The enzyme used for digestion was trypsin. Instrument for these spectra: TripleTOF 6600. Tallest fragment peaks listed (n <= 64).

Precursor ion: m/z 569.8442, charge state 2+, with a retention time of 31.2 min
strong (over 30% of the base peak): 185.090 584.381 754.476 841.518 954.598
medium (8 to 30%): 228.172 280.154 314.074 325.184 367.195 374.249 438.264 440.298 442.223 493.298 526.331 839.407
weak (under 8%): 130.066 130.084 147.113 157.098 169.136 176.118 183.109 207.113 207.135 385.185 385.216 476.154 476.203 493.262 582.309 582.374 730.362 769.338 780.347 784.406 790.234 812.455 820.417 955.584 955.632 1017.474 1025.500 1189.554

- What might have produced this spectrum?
  - SPISGLPINLK [very strong, 99%]

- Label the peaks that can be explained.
  130.084 y1-NH3, 147.113 y1, 157.098 a2, 185.090 b2, 367.195 b4-H2O, 385.216 b4, 442.223 b5, 526.331 y10++, 584.381 y5, 754.476 y7, 841.518 y8, 954.598 y9